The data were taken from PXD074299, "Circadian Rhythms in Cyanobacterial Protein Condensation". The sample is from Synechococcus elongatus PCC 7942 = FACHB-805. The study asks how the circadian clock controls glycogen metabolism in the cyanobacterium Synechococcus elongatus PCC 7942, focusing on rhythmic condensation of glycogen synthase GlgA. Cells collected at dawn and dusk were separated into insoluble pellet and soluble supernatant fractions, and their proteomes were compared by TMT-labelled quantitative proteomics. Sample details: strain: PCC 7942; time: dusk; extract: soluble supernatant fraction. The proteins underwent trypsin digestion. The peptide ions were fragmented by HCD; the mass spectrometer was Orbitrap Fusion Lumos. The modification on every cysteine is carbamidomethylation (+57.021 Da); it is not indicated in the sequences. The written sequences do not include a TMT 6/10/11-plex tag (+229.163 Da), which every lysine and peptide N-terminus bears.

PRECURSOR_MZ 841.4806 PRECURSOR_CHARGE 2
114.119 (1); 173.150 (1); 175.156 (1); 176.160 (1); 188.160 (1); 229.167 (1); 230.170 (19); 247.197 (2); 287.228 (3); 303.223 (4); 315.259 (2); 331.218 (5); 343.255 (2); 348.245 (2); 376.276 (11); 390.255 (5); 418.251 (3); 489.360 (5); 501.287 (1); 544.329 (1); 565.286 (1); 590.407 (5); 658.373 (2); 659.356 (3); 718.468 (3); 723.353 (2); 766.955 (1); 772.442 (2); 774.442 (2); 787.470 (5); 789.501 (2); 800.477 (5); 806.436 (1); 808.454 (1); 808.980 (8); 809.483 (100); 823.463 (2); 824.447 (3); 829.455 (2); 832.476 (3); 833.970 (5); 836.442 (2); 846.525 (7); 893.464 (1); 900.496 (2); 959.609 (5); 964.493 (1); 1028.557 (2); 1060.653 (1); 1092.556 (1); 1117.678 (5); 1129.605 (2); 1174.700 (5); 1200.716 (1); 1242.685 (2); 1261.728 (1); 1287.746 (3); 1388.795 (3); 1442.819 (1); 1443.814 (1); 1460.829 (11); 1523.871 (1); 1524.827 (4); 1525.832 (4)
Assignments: 230.170 is intact tag, 303.223 is a1, 331.218 is b1, 376.276 is y1, 390.255 is a2, 418.251 is b2, 489.360 is y2, 501.287 is b3-CH4SO, 565.286 is b3, 590.407 is y3, 659.356 is b5-CH4SO, 718.468 is y4, 723.353 is b5, 772.442 is b6-CH4SO, 789.501 is y5, 808.454 is a6, 809.483 is precursor-CH4SO^2+, 829.455 is b7-CH4SO, 832.476 is precursor-H2O^2+, 836.442 is b6, 846.525 is y6, 893.464 is b7, 900.496 is b8-CH4SO, 959.609 is y7, 964.493 is b8, 1028.557 is b9-CH4SO, 1060.653 is y8, 1092.556 is b9, 1117.678 is y9, 1129.605 is b10-CH4SO, 1200.716 is y10-CH4SO, 1242.685 is b11-CH4SO, 1287.746 is y11-CH4SO
ID: TSM(ox)GTLGAQTLK (very high, 99%)
Formula: C66[13C]8H130N16[15N]2O23S | Explained intensity: 71% | Bonds covered: 11 of 11 | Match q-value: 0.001 | Precursor neutral mass: 1680.947 Da